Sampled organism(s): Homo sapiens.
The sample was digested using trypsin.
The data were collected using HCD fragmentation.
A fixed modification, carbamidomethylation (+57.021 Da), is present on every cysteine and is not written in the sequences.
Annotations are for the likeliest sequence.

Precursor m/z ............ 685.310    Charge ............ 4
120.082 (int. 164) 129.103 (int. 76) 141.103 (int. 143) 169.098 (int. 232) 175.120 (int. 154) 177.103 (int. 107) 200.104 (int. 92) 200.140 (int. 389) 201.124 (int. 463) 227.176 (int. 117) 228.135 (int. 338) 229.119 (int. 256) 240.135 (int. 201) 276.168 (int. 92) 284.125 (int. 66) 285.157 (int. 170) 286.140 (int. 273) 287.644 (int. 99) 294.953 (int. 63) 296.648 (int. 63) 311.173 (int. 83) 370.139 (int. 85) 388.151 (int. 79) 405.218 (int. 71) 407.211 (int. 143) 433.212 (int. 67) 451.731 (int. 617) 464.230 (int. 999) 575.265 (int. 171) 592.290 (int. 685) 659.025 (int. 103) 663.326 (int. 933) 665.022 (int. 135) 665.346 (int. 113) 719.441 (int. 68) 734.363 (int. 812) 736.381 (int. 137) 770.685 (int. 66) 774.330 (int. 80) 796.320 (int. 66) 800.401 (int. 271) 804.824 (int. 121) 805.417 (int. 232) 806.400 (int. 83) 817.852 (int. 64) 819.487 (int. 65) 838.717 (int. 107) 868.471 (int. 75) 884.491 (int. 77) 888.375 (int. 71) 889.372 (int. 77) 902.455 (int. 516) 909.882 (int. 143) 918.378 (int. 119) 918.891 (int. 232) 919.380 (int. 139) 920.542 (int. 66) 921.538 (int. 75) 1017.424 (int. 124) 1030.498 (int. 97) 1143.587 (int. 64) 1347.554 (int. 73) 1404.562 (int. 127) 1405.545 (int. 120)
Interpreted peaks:
- y1, 175.120
- y2, 276.168
- y3, 407.211
- y4, 464.230
- y5, 592.290
- y5^2, 296.648
- y6, 663.326
- y7, 734.363
- y9, 902.455
- y9^2, 451.731
- b2, 229.119
- b3, 286.140
- b4, 433.212
- b17^2, 817.852
- b19^2, 918.891
- y5-NH3, 575.265
- y5-H2O^2, 287.644
- b19-H2O^2, 909.882
- a2, 201.124
- a4, 405.218
- int. PA-CO, 141.103
- int. PA, 169.098
- int. AQ, 200.104
- int. PAA, 240.135
- int. DPA, 284.125
- int. PAAA, 311.173
- Imm-F, 120.082
Ranked matches:
1. N[Deamidated]LGFGGGSEENKEEGGASDPAAAQGMTR, 75%
2. NLGFGGGSEEN[Deamidated]KEEGGASDPAAAQGMTR, 10%
Too few site-determining ions to place the modification firmly.
Source protein: Complexin-4 (CPLX4, Q7Z7G2)
Precursor neutral mass: 2737.211 Da